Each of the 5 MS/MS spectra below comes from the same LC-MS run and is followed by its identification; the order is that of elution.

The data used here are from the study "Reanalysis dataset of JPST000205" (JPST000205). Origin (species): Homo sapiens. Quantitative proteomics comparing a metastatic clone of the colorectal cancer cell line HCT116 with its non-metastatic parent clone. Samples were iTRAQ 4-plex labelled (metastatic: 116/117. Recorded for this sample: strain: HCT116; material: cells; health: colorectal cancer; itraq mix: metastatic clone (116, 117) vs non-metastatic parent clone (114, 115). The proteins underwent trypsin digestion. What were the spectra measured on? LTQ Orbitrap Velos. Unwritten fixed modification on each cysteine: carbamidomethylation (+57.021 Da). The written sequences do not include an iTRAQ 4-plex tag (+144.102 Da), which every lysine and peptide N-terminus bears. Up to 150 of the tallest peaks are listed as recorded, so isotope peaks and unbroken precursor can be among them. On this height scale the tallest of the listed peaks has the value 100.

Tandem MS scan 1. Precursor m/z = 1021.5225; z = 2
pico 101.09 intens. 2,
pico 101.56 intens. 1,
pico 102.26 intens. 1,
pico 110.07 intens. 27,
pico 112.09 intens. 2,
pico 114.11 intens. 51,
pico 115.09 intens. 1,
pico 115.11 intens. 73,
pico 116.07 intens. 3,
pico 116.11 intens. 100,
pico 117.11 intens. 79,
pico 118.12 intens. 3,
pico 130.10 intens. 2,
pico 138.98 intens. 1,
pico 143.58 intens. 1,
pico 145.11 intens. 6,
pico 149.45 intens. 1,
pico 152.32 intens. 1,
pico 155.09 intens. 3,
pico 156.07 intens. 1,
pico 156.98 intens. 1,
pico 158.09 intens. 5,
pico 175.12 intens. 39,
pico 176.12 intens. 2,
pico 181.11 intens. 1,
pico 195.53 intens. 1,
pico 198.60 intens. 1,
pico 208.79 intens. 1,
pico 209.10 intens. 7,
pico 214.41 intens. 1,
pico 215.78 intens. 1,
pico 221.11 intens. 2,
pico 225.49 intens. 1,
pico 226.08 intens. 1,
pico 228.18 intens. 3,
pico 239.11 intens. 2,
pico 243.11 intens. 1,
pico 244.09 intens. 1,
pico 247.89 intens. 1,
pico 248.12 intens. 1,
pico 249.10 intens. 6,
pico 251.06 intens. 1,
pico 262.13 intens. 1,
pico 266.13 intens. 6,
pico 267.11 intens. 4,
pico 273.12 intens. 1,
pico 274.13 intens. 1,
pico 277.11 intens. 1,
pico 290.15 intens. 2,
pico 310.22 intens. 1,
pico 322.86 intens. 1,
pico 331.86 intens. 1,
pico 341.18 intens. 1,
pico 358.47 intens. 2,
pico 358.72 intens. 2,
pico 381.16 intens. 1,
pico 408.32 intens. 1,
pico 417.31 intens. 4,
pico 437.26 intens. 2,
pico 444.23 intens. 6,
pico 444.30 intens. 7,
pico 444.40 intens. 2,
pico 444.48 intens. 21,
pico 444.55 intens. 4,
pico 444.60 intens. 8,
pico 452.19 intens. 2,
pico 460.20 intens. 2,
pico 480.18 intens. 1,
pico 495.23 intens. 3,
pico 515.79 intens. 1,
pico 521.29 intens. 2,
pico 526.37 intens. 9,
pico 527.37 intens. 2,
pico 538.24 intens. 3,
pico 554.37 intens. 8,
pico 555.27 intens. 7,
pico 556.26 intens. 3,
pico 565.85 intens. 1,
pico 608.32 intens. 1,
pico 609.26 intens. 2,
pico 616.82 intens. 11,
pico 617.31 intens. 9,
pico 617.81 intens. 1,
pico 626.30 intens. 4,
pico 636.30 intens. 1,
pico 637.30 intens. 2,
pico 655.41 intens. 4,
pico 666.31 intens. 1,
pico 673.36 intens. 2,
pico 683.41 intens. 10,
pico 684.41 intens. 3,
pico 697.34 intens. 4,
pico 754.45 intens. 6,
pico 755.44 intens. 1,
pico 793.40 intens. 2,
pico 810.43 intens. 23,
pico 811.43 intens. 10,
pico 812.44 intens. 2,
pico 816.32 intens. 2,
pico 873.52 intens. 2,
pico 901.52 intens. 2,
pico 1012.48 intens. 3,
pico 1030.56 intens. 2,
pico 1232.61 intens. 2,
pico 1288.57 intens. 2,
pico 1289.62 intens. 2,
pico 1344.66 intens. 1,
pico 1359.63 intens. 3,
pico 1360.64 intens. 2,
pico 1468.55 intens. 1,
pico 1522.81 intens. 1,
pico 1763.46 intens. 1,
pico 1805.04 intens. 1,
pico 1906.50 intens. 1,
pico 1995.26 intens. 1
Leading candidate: KHEAFESDLAAHQDR (almost certain)
Fragment annotation:
175.12 y1
290.15 y2
555.27 y4
626.30 y5
697.34 y6
810.43 y7
1012.48 y9
1359.63 y12
417.31 b1
554.37 b2
683.41 b3
754.45 b4
901.52 b5
1030.56 b6
1232.61 b8
616.82 b8²⁺
673.36 b9²⁺
158.09 y1-NH3
273.12 y2-NH3
538.24 y4-NH3
793.40 y7-NH3
526.37 a2
655.41 a3
873.52 a5
181.11 int AH-CO
209.10 int AH
239.11 int HE-CO
244.09 int QD
249.10 int HE-H2O
266.13 int HQ
267.11 int HE
277.11 int FE
381.16 int HQD
452.19 int AHQD
110.07 imm. H
112.09 imm. R-NH3
145.11 whole tag
114.11 tag reporter
115.11 tag reporter
116.11 tag reporter
117.11 tag reporter
118.12 tag reporter 13C
176.12 y1 13C
527.37 a2 13C
556.26 y4 13C
617.31 b8²⁺ 13C
617.81 b8²⁺ 13C2
684.41 b3 13C
755.44 b4 13C
811.43 y7 13C
812.44 y7 13C2
1360.64 y12 13C

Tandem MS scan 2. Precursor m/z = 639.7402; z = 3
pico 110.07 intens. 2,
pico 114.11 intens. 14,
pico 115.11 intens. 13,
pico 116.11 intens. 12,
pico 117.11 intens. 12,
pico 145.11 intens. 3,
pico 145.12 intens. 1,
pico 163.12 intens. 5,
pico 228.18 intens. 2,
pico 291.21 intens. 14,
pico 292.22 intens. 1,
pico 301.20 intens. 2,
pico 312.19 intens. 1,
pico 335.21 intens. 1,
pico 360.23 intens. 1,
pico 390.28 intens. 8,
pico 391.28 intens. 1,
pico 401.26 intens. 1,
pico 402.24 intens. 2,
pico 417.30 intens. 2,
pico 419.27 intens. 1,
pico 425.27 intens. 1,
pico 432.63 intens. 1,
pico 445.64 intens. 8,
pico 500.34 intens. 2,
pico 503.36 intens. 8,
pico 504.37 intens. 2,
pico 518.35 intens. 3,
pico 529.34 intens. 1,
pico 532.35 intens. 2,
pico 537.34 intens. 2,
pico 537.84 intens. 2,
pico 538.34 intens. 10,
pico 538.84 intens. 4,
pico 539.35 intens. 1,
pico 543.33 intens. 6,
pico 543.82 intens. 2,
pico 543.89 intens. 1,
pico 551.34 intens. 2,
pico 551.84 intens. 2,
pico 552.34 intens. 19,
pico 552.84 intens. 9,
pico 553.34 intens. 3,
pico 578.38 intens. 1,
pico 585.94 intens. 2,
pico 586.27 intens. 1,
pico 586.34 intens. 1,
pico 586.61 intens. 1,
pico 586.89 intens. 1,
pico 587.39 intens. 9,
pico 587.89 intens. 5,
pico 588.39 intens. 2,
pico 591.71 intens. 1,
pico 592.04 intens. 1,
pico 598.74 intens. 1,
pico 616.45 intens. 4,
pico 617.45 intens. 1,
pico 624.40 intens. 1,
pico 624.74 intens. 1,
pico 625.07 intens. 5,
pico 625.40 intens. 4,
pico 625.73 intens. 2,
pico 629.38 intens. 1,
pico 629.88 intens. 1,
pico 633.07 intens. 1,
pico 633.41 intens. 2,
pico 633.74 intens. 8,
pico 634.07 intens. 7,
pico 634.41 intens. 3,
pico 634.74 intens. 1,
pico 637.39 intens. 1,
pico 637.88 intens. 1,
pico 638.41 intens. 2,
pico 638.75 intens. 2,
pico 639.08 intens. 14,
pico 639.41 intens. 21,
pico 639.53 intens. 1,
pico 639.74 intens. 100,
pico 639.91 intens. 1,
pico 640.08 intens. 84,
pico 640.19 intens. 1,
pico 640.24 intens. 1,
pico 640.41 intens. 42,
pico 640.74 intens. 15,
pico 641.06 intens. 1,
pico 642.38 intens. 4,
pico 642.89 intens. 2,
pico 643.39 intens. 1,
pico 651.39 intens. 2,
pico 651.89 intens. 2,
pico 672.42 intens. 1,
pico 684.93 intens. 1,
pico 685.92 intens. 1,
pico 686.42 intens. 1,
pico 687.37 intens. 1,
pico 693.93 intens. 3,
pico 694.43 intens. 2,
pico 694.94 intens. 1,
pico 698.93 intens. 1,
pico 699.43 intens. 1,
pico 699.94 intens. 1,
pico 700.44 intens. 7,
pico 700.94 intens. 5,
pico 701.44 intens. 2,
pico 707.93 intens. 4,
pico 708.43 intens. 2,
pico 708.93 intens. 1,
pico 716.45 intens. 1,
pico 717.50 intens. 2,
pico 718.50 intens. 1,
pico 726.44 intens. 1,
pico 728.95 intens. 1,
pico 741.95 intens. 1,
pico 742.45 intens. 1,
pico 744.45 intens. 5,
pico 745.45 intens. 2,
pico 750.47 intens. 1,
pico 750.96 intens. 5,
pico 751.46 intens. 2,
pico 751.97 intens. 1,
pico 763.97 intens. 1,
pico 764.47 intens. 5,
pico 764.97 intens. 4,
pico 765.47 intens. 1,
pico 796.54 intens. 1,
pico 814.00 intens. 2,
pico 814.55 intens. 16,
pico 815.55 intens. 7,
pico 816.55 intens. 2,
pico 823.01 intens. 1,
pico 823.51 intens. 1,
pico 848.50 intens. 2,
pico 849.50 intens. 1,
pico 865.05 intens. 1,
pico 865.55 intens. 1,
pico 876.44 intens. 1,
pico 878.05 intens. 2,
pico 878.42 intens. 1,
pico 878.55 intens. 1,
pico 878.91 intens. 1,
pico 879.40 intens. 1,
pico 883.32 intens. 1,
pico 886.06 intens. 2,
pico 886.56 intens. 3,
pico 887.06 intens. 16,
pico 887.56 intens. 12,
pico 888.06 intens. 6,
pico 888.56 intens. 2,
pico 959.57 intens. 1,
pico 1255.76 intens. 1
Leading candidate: KTPESKPTILVK (highly likely)
Fragment annotation:
291.21 y1
390.28 y2
503.36 y3
616.45 y4
717.50 y5
814.55 y6
587.39 y8²⁺
700.44 y10²⁺
750.96 y11²⁺
417.30 b1
518.35 b2
744.45 b4
552.34 b6²⁺
651.39 b8²⁺
707.93 b9²⁺
764.47 b10²⁺
814.00 b11²⁺
796.54 y6-H2O
578.38 y8-H2O²⁺
741.95 y11-H2O²⁺
500.34 b2-H2O
726.44 b4-H2O
543.33 b6-H2O²⁺
543.82 b6-NH3²⁺
642.38 b8-H2O²⁺
698.93 b9-H2O²⁺
716.45 a4
633.74 precursor-H2O³⁺
639.74 precursor³⁺
312.19 int PTI
360.23 int SK
425.27 int PTIL
586.34 int PESK
145.11 whole tag
114.11 tag reporter
115.11 tag reporter
116.11 tag reporter
117.11 tag reporter
292.22 y1 13C
391.28 y2 13C
504.37 y3 13C
552.84 b6²⁺ 13C
553.34 b6²⁺ 13C2
587.89 y8²⁺ 13C
588.39 y8²⁺ 13C2
617.45 y4 13C
634.07 precursor-H2O³⁺ 13C
634.41 precursor-H2O³⁺ 13C2
634.74 precursor-H2O³⁺ 13C3
640.08 precursor³⁺ 13C
640.41 precursor³⁺ 13C2
640.74 precursor³⁺ 13C3
642.89 b8-H2O²⁺ 13C
643.39 b8-H2O²⁺ 13C2
651.89 b8²⁺ 13C
699.43 b9-H2O²⁺ 13C
699.94 b9-H2O²⁺ 13C2
700.94 y10²⁺ 13C
701.44 y10²⁺ 13C2
708.43 b9²⁺ 13C
708.93 b9²⁺ 13C2
718.50 y5 13C
742.45 y11-H2O²⁺ 13C
745.45 b4 13C
751.46 y11²⁺ 13C
751.97 y11²⁺ 13C2
764.97 b10²⁺ 13C
765.47 b10²⁺ 13C2
815.55 y6 13C
816.55 y6 13C2

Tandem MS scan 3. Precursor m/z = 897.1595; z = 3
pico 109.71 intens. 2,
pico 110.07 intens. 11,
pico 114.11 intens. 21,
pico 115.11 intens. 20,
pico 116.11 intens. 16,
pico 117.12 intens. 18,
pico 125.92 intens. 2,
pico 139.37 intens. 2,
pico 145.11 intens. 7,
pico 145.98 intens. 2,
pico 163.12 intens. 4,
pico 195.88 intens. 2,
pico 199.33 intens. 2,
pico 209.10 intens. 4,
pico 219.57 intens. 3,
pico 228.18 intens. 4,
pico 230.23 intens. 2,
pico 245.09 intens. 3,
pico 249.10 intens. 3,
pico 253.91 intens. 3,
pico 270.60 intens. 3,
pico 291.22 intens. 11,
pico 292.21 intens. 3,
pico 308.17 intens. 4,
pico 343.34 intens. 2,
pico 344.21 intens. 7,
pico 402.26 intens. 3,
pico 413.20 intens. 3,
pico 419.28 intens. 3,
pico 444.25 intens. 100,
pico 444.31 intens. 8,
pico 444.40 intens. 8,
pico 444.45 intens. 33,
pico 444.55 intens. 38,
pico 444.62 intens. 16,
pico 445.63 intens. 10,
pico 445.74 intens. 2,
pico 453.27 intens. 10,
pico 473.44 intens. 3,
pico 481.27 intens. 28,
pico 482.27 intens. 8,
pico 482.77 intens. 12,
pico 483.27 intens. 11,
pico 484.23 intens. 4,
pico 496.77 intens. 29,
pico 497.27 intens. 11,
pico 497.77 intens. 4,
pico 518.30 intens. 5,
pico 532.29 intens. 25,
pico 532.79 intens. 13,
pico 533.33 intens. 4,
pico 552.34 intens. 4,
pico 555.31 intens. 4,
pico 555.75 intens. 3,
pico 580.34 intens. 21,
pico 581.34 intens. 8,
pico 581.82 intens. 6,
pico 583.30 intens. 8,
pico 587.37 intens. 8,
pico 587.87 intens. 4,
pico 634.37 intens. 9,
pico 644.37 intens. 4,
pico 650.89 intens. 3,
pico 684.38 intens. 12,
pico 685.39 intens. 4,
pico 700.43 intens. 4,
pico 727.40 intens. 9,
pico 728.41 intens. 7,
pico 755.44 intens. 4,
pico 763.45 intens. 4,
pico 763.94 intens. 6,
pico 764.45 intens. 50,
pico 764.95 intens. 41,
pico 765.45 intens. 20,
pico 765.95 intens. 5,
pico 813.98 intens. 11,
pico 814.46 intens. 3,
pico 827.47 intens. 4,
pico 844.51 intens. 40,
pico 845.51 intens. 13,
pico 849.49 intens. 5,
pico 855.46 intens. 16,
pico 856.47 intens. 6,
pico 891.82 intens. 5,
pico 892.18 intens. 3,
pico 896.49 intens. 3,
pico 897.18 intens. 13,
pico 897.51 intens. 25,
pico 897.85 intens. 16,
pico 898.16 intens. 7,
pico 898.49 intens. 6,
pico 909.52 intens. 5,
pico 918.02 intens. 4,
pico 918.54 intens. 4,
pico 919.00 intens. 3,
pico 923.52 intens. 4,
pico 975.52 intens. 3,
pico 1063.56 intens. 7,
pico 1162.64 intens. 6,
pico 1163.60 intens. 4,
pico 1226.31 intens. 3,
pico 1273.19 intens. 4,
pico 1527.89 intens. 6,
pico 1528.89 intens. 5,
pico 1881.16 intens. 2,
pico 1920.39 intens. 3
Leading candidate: AQHVFQHAVPQEGKPITNQK (highly likely)
Fragment annotation:
291.22 y1
419.28 y2
533.33 y3
634.37 y4
844.51 y6
587.37 y8²⁺
1527.89 y11
764.45 y11²⁺
813.98 y12²⁺
849.49 y13²⁺
918.02 y14²⁺
344.21 b2
481.27 b3
580.34 b4
727.40 b5
855.46 b6
496.77 b7²⁺
1063.56 b8
532.29 b8²⁺
1162.64 b9
581.82 b9²⁺
923.52 b14²⁺
402.26 y2-NH3
827.47 y6-NH3
755.44 y11-H2O²⁺
909.52 y14-NH3²⁺
453.27 a3
552.34 a4
897.18 precursor³⁺
209.10 int HA
308.17 int HAV
484.23 int FQHA
684.38 int PQEGK
110.07 imm. H
145.11 whole tag
114.11 tag reporter
115.11 tag reporter
116.11 tag reporter
117.12 tag reporter
482.27 b3 13C
497.27 b7²⁺ 13C
497.77 b7²⁺ 13C2
532.79 b8²⁺ 13C
581.34 b4 13C
587.87 y8²⁺ 13C
685.39 int PQEGK 13C
728.41 b5 13C
764.95 y11²⁺ 13C
765.45 y11²⁺ 13C2
765.95 y11²⁺ 13C3
845.51 y6 13C
856.47 b6 13C
897.51 precursor³⁺ 13C
897.85 precursor³⁺ 13C2
1528.89 y11 13C

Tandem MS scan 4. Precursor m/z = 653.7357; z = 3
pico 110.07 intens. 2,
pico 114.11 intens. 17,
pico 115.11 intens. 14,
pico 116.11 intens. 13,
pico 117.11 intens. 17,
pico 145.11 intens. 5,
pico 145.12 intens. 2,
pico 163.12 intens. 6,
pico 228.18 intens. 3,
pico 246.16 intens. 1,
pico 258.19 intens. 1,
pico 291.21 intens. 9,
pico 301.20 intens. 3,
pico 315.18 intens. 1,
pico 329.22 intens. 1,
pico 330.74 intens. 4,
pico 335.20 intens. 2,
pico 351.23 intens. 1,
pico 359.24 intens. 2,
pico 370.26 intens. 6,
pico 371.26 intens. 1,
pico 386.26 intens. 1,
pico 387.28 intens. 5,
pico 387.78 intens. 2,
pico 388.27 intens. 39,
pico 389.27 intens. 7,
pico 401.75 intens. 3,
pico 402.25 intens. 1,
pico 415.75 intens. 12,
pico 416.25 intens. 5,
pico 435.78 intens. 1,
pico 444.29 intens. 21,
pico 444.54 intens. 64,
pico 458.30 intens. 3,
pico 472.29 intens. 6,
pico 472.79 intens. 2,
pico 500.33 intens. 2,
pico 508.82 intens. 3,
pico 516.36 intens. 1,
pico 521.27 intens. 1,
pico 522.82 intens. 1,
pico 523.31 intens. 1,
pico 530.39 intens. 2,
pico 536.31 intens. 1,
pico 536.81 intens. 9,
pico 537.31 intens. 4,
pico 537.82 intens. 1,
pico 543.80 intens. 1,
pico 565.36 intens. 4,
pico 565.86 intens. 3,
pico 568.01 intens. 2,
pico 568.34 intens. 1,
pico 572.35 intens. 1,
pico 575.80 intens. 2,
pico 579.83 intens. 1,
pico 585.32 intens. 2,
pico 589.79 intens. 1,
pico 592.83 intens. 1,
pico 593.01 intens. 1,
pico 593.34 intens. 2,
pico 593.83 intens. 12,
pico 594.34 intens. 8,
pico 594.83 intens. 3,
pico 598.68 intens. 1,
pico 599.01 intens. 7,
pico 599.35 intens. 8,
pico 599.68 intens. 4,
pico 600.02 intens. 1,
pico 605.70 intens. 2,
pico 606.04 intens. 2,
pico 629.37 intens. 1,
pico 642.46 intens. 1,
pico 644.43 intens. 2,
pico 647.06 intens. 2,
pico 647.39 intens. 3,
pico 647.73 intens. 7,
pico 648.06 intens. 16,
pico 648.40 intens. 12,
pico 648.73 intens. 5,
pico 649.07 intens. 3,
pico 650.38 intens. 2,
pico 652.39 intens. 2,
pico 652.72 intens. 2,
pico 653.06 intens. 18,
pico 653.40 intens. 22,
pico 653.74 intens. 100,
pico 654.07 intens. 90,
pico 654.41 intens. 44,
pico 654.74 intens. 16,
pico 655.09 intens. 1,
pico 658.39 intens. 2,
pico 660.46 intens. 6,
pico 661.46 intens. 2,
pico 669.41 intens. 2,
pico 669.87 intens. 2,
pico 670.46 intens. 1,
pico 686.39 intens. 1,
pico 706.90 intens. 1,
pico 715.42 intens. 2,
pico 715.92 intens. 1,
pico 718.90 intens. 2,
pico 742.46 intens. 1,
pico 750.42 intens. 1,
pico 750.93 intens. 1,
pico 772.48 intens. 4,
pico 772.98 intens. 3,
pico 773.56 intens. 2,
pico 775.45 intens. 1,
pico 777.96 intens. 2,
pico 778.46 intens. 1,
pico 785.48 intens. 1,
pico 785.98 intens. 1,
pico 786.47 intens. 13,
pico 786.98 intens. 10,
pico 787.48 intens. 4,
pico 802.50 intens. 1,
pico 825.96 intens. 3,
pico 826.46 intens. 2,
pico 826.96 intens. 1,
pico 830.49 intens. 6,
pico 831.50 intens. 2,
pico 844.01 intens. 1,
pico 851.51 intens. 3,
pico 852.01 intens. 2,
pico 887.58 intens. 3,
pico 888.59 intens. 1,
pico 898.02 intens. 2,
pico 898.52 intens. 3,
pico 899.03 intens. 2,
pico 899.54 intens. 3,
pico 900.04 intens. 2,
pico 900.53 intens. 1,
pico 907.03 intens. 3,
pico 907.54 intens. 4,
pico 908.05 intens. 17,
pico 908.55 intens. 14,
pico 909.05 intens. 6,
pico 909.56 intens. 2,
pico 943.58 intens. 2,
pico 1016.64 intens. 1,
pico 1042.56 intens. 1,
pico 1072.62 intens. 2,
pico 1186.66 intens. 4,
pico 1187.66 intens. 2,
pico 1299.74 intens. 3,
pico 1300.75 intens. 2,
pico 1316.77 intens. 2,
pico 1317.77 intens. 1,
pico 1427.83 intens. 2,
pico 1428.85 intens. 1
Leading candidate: LKNGELENIKPK (highly likely)
Fragment annotation:
291.21 y1
388.27 y2
660.46 y3
330.74 y3²⁺
387.28 y4²⁺
887.58 y5
1016.64 y6
508.82 y6²⁺
565.36 y7²⁺
658.39 y9²⁺
715.42 y10²⁺
851.51 y11²⁺
568.01 y11³⁺
258.19 b1
530.39 b2
644.43 b3
351.23 b4²⁺
830.49 b5
415.75 b5²⁺
943.58 b6
472.29 b6²⁺
1072.62 b7
536.81 b7²⁺
1186.66 b8
593.83 b8²⁺
1299.74 b9
650.38 b9²⁺
786.47 b10²⁺
370.26 y2-H2O
642.46 y3-H2O
435.78 y5-NH3²⁺
706.90 y10-NH3²⁺
585.32 b8-NH3²⁺
777.96 b10-NH3²⁺
802.50 a5
647.73 precursor-H2O³⁺
648.06 precursor-NH3³⁺
653.74 precursor³⁺
500.33 int NIK
629.37 int ENIK
145.11 whole tag
114.11 tag reporter
115.11 tag reporter
116.11 tag reporter
117.11 tag reporter
371.26 y2-H2O 13C
387.78 y4²⁺ 13C
389.27 y2 13C
416.25 b5²⁺ 13C
472.79 b6²⁺ 13C
537.31 b7²⁺ 13C
537.82 b7²⁺ 13C2
565.86 y7²⁺ 13C
568.34 y11³⁺ 13C
594.34 b8²⁺ 13C
594.83 b8²⁺ 13C2
648.40 precursor-NH3³⁺ 13C
648.73 precursor-NH3³⁺ 13C2
649.07 precursor-NH3³⁺ 13C3
654.07 precursor³⁺ 13C
654.41 precursor³⁺ 13C2
654.74 precursor³⁺ 13C3
661.46 y3 13C
715.92 y10²⁺ 13C
778.46 b10-NH3²⁺ 13C
786.98 b10²⁺ 13C
787.48 b10²⁺ 13C2
831.50 b5 13C
852.01 y11²⁺ 13C
888.59 y5 13C
1187.66 b8 13C
1300.75 b9 13C

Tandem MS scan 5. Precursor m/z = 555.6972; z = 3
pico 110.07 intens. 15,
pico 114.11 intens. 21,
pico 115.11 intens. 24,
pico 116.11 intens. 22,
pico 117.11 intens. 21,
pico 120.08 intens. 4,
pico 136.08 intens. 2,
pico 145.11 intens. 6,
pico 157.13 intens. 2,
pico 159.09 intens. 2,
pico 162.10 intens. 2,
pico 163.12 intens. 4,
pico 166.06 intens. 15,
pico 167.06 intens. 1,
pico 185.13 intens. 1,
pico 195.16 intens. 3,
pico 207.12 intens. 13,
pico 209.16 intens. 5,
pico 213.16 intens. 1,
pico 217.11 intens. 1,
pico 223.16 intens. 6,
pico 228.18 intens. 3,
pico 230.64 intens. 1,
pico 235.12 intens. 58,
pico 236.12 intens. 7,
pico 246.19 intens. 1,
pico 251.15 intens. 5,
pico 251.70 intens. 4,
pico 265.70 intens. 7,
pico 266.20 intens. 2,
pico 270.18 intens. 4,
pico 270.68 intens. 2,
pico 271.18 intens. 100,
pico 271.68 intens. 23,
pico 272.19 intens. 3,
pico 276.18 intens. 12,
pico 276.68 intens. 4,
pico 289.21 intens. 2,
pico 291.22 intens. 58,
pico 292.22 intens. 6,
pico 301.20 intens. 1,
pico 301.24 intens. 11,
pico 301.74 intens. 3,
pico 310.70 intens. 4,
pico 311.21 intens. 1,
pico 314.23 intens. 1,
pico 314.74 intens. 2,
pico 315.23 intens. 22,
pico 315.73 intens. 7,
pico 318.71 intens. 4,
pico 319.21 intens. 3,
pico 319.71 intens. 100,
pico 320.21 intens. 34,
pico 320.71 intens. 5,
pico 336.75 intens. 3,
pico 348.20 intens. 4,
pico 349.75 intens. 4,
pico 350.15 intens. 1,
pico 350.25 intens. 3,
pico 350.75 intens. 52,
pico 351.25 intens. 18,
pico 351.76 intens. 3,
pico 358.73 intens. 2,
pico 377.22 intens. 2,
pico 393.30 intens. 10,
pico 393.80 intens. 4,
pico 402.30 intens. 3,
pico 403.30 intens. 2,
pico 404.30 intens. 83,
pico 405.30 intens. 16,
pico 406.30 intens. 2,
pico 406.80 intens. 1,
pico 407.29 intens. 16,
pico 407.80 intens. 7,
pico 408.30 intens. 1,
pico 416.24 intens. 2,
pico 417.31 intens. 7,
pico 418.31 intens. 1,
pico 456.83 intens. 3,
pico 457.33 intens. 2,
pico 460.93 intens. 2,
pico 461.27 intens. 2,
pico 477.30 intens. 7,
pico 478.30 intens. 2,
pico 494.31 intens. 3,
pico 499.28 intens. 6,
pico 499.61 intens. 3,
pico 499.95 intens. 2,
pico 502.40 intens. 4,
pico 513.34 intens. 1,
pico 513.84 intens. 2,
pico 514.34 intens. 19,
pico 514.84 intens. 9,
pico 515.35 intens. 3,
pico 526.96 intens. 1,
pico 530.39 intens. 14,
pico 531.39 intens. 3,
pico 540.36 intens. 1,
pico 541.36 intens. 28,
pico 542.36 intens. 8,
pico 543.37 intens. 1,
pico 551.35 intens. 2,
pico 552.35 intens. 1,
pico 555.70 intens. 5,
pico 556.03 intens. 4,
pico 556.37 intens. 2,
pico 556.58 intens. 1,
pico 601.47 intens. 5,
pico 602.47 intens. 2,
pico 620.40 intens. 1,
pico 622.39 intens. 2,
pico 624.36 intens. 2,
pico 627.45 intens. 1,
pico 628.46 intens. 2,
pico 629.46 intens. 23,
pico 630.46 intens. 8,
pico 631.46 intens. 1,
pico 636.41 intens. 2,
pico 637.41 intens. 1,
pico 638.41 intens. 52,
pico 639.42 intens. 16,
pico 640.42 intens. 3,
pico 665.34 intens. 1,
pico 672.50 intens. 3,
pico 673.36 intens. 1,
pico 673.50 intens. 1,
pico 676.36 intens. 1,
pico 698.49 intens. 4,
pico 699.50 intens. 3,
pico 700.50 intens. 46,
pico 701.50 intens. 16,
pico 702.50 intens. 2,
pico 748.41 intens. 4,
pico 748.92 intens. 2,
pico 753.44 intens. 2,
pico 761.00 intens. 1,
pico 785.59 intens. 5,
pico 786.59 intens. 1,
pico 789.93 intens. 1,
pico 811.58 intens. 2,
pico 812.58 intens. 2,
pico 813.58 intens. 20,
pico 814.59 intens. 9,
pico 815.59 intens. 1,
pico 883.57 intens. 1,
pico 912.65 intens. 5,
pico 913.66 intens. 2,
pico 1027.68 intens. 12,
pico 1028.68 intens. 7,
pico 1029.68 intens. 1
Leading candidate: KLVAIVDPHIK (almost certain)
Fragment annotation:
291.22 y1
404.30 y2
541.36 y3
271.18 y3²⁺
638.41 y4
319.71 y4²⁺
753.44 y5
377.22 y5²⁺
417.31 b1
209.16 b1²⁺
530.39 b2
265.70 b2²⁺
629.46 b3
315.23 b3²⁺
700.50 b4
350.75 b4²⁺
813.58 b5
407.29 b5²⁺
912.65 b6
456.83 b6²⁺
1027.68 b7
514.34 b7²⁺
620.40 y4-H2O
622.39 b9-H2O²⁺
502.40 a2
601.47 a3
672.50 a4
785.59 a5
555.70 precursor³⁺
157.13 int AI-CO
185.13 int AI
207.12 int PH-CO
213.16 int LV
223.16 int HI-CO
235.12 int PH
251.15 int HI
348.20 int PHI
350.15 int DPH
110.07 imm. H
145.11 whole tag
114.11 tag reporter
115.11 tag reporter
116.11 tag reporter
117.11 tag reporter
236.12 int PH 13C
266.20 b2²⁺ 13C
271.68 y3²⁺ 13C
272.19 y3²⁺ 13C2
292.22 y1 13C
315.73 b3²⁺ 13C
320.21 y4²⁺ 13C
320.71 y4²⁺ 13C2
351.25 b4²⁺ 13C
351.76 b4²⁺ 13C2
405.30 y2 13C
406.30 y2 13C2
407.80 b5²⁺ 13C
408.30 b5²⁺ 13C2
418.31 b1 13C
457.33 b6²⁺ 13C
514.84 b7²⁺ 13C
515.35 b7²⁺ 13C2
531.39 b2 13C
542.36 y3 13C
543.37 y3 13C2
556.03 precursor³⁺ 13C
556.37 precursor³⁺ 13C2
602.47 a3 13C
630.46 b3 13C
631.46 b3 13C2
639.42 y4 13C
640.42 y4 13C2
673.50 a4 13C
701.50 b4 13C
702.50 b4 13C2
786.59 a5 13C
814.59 b5 13C
815.59 b5 13C2
913.66 b6 13C
1028.68 b7 13C
1029.68 b7 13C2